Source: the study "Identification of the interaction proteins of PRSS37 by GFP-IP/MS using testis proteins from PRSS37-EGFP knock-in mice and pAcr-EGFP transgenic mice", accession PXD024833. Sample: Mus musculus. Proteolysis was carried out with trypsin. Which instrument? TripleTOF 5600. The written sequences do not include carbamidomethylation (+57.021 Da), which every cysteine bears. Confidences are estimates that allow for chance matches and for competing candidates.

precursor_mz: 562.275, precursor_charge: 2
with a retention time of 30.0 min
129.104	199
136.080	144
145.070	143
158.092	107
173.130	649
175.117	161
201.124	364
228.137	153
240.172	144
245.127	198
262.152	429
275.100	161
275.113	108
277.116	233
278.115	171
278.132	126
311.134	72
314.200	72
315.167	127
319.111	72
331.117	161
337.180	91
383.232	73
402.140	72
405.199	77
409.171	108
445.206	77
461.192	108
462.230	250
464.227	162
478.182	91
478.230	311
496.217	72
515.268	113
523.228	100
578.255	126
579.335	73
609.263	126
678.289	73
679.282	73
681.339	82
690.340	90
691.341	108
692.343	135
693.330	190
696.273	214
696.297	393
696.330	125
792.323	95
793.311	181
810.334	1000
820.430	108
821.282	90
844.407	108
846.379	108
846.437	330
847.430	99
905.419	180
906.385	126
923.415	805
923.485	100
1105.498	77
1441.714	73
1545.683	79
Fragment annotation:
- 175.117: y1
- 262.152: y2
- 478.230: y4
- 609.263: y5
- 696.297: y6
- 810.334: y7
- 923.415: y8
- 201.124: b2
- 158.092: y1-NH3
- 245.127: y2-NH3
- 461.192: y4-NH3
- 678.289: y6-H2O
- 679.282: y6-NH3
- 792.323: y7-H2O
- 793.311: y7-NH3
- 905.419: y8-H2O
- 906.385: y8-NH3
- 173.130: a2
- 315.167: int INS
Peptide: SIINSMSESR
Confidence: 0.99
Next best: n/a
Mods: none; Formula: C44H78N14O18S; Theoretical neutral mass: 1122.5339 Da; Intensity explained: 50%; Bonds covered: 7 of 9; Protein's organism: Mus musculus; Observed mass: 1122.535 Da; Residues the ladder does not order: S1-I2, S7-E8